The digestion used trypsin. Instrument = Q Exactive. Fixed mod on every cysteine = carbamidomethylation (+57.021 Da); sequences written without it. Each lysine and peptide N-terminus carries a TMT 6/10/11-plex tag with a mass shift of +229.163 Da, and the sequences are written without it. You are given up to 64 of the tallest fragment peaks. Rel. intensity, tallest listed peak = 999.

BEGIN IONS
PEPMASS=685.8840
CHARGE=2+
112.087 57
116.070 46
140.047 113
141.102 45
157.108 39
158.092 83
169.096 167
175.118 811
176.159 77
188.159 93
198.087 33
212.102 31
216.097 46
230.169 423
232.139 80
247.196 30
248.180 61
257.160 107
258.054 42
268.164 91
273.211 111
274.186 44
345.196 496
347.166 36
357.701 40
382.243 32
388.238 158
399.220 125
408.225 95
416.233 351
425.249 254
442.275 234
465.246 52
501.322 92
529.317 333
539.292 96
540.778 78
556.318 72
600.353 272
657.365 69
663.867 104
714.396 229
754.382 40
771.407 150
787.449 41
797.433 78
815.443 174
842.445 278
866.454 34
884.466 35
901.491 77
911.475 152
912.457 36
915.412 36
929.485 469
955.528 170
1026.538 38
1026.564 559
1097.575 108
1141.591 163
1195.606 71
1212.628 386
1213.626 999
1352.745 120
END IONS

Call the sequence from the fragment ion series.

For the precursor at m/z 685.8840 in charge state 2+, the neutral mass is 1369.753 Da.

Here is the y series, read from the C-terminus and starting from water plus a proton (19.018):
y1 175.118: +156.100 = R
y2 274.186: +99.068 = V
y4 442.275: +168.089 = a gap (could be A + P, in either order)
y5 556.318: +114.043 = N
y6 657.365: +101.047 = T
y7 771.407: +114.042 = N
y8 842.445: +71.038 = A
y9 955.528: +113.083 = L/I
y10 1026.564: +71.036 = A
The last y ion falls 344.20 short of MH+, which corresponds to D with the terminal +229.16

Series: b; read from: N-terminus; start: a proton (1.007):
b1 345.196: +344.189 = D with the terminal +229.16
b2 416.233: +71.037 = A
b3 529.317: +113.084 = L/I
b4 600.353: +71.036 = A
b5 714.396: +114.043 = N
b6 815.443: +101.047 = T
b7 929.485: +114.042 = N
b8 1026.538: +97.053 = P
b9 1097.575: +71.037 = A
Delta (MH+ - H2O - last b): 255.18 = a gap (could be R + V, in either order)

Result: DALANTNPAVR, 1369.752 Da (calculated). The steps do not tell L from I, so the letters chosen there are not shown by the ladders.

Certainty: 99%
Assigned peaks: 112.087 (immonium R-17), 141.102 (internal PA-28), 157.108 (y1-18), 158.092 (y1-17), 169.096 (internal PA), 175.118 (y1), 198.087 (internal NT-18), 212.102 (internal NP), 216.097 (internal NT), 230.169 (cleaved tag), 257.160 (y2-17), 268.164 (internal PAV), 274.186 (y2), 345.196 (b1), 388.238 (a2), 416.233 (b2), 425.249 (y4-17), 442.275 (y4), 501.322 (a3), 529.317 (b3), 539.292 (y5-17), 556.318 (y5), 600.353 (b4), 657.365 (y6), 714.396 (b5), 754.382 (y7-17), 771.407 (y7), 787.449 (a6), 797.433 (b6-18), 815.443 (b6), 842.445 (y8), 901.491 (a7), 911.475 (b7-18), 912.457 (b7-17), 929.485 (b7), 955.528 (y9), 1026.538 (b8), 1026.564 (y10), 1097.575 (b9)